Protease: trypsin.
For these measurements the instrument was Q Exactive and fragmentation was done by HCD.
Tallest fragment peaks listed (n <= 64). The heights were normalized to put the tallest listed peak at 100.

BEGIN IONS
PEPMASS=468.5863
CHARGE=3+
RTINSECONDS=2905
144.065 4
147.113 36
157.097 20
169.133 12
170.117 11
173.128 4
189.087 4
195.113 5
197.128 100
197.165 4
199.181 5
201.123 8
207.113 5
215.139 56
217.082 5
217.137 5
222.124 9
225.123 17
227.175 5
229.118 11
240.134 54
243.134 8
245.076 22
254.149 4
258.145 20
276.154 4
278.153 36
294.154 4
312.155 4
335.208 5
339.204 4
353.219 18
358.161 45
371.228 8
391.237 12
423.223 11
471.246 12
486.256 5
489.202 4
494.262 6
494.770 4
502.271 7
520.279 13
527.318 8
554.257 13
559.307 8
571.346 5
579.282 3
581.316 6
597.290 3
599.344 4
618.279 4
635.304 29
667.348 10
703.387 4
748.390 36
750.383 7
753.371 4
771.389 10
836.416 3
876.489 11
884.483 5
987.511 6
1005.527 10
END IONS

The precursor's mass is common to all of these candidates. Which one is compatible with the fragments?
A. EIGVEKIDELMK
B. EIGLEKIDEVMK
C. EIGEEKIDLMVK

Which one? A, EIGVEKIDELMK.

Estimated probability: 99%
Fragment ions: y1 147.113 | y2 278.153 | y3 391.237 | y4 520.279 | y5 635.304 | y6 748.390 | y7 876.489 | y8 1005.527 | y10 2+ 581.316 | b2 243.134 | y4-H2O 502.271 | y5-NH3 618.279 | y8-H2O 987.511 | y8-H2O 2+ 494.262 | b2-H2O 225.123 | a2 215.139 | internal-EKI-H2O 353.219 | internal-IDE 358.161 | internal-EKI 371.228 | internal-IDEL 471.246 | internal-EKID 486.256 | internal-DELM 489.202